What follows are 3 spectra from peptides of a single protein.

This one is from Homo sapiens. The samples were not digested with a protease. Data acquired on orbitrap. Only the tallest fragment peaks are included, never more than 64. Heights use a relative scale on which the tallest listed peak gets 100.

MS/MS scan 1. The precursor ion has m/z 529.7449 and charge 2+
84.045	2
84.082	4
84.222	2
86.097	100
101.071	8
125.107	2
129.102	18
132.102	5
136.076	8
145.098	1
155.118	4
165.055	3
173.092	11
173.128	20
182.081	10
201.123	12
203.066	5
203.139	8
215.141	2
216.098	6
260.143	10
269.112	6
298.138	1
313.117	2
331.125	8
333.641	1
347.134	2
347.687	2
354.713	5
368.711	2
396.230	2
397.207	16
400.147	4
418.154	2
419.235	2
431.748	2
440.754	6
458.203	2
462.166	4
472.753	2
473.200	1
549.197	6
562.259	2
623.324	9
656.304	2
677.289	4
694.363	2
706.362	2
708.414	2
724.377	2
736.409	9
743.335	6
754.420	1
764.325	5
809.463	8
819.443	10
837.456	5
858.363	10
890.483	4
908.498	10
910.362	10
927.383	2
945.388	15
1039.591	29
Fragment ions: immonium Q-NH3 at 84.045, immonium K-NH3 at 84.082, immonium L/I at 86.097, immonium Q at 101.071, immonium Y at 136.076, a2 at 173.128, y1 at 182.081, b2 at 201.123, int SD at 203.066, int SQ at 216.098, int MK at 260.143, y2 at 269.112, b3-H2O at 298.138, int DSQ at 331.125, int SQM at 347.134, y3 at 397.207, int SDSQ at 418.154, int DSQM at 462.166, y8++ at 473.200, y5 at 656.304, y6 at 743.335, y7 at 858.363, y8-H2O at 927.383, y8 at 945.388
Candidate sequences:
* LSDSQMKSY [confident]

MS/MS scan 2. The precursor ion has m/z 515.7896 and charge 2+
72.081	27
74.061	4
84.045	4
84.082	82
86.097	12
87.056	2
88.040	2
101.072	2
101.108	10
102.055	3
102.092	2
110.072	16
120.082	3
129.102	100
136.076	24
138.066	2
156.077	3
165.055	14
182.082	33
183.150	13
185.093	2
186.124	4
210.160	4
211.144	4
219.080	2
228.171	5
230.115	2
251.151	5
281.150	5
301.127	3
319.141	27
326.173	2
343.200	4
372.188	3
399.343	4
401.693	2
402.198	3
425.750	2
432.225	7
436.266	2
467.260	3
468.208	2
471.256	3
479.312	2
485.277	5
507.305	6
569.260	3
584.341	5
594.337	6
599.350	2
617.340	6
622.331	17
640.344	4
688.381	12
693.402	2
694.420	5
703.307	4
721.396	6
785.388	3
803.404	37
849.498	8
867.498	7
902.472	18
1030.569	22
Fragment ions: immonium V at 72.081, immonium K-NH3 at 84.082, immonium L/I at 86.097, immonium D at 88.040, a1 at 101.108, immonium H at 110.072, immonium Y at 136.076, y1 at 182.082, int GK at 186.124, b2-H2O at 210.160, b2-NH3 at 211.144, b2 at 228.171, int LH at 251.151, y2-H2O at 301.127, y2 at 319.141, b3-NH3 at 326.173, b3 at 343.200, int DAGK at 372.188, y3 at 432.225, int GKLH at 436.266, b5 at 471.256, b6 at 599.350, y5 at 617.340, y6 at 688.381, b7-H2O at 694.420, y7-H2O at 785.388, y7 at 803.404, b8 at 849.498, y8 at 902.472, parent at 1030.569
Candidate sequences:
* KVDAGKLHY [confident]

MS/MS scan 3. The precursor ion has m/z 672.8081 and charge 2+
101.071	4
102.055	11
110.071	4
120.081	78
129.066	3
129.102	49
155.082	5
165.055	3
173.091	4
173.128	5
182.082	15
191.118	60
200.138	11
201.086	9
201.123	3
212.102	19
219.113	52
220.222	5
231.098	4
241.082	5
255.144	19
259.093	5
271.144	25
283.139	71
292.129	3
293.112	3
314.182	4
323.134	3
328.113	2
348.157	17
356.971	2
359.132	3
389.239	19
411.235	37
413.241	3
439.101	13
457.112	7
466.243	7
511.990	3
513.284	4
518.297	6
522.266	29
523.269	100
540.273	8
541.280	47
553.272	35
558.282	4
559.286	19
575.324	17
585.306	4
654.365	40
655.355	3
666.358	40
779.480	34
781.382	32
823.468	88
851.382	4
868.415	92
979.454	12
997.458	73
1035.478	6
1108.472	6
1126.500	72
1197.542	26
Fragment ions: immonium Q at 101.071, immonium E at 102.055, immonium F at 120.081, int AE-CO at 173.091, int LS-CO at 173.128, y1 at 182.082, a2 at 191.118, int AE at 201.086, int LS at 201.123, b2 at 219.113, int EE-CO at 231.098, int EE-H2O at 241.082, int EE at 259.093, y2-H2O at 292.129, y2-NH3 at 293.112, b3 at 348.157, y3 at 466.243, y4 at 553.272, y5 at 666.358, y6 at 781.382, y7-NH3 at 851.382, y7 at 868.415, y8-H2O at 979.454, y8 at 997.458, b9 at 1035.478, y9 at 1126.500, y10 at 1197.542
Candidate sequences:
* FAEESDLSRQY [confident]

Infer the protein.
General transcription factor 3C polypeptide 1 (GTF3C1, Q12789).